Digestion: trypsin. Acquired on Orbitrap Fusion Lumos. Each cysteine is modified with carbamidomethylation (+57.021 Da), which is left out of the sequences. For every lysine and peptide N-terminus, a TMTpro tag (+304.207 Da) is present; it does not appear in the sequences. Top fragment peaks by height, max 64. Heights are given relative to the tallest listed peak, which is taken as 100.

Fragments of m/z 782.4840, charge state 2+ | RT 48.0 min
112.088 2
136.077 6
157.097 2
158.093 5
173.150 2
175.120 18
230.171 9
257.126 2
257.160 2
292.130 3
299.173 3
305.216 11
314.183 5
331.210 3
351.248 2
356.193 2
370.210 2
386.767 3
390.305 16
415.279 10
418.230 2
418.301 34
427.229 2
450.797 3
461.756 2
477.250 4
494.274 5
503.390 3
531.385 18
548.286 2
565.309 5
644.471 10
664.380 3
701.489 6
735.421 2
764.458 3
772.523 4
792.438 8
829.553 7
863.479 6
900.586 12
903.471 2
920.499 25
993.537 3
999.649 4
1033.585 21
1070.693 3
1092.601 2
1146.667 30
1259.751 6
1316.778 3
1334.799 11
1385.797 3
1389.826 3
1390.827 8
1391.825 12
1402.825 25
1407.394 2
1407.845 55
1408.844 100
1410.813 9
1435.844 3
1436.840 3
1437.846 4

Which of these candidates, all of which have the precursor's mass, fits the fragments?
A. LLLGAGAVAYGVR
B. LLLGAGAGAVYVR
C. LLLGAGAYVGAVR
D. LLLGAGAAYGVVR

Selected: A, LLLGAGAVAYGVR.

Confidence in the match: very strong
Fragment annotation: R-NH3 immonium = 112.088, Y immonium = 136.077, internal GV = 157.097, y1-NH3 = 158.093, y1 = 175.120, internal GAGA = 257.126, y2-NH3 = 257.160, internal AYG = 292.130, internal LGAG = 299.173, intact tag = 305.216, y3-NH3 = 314.183, y3 = 331.210, a1 = 390.305, b1 = 418.301, y4-NH3 = 477.250, y4 = 494.274, a2 = 503.390, b2 = 531.385, y5-NH3 = 548.286, y5 = 565.309, b3 = 644.471, y6 = 664.380, b4 = 701.489, y7 = 735.421, b5 = 772.523, y8 = 792.438, b6 = 829.553, y9 = 863.479, b7 = 900.586, y10-NH3 = 903.471, y10 = 920.499, b8 = 999.649, y11 = 1033.585, b9 = 1070.693, y12 = 1146.667